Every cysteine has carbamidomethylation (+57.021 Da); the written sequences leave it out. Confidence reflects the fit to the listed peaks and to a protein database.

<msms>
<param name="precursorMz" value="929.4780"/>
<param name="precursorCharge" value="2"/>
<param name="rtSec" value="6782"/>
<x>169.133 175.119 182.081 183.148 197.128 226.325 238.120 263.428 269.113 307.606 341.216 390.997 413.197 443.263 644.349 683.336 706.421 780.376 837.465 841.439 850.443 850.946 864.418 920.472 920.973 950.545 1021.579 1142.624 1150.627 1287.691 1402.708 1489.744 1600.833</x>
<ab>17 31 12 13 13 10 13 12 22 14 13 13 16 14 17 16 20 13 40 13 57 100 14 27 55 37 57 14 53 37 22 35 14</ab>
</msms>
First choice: GTPLSDHEALMATLFVR - 0.99
Elemental formula: C82H132N22O25S | Precursor mass error: -2.2 ppm | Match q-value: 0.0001 | Organism: Homo sapiens | Observed mass: 1856.941 Da | Residues whose order the peaks leave open: G1-T2, P3-L4, A12-V16
Peak identities:
175.119 y1
238.120 b3-H2O
644.349 y11²⁺
706.421 y6
837.465 y7
841.439 y15-H2O²⁺
850.443 y15²⁺
850.946 y15²⁺ isotope
920.472 parent-H2O²⁺
920.973 parent-NH3²⁺
950.545 y8
1021.579 y9
1150.627 y10
1287.691 y11
1402.708 y12
1489.744 y13

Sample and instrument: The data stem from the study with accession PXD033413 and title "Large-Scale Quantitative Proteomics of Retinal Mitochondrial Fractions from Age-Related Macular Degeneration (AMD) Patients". The sample was taken from Homo sapiens. Proteolytic enzyme: trypsin. Recorded on Orbitrap Fusion Lumos.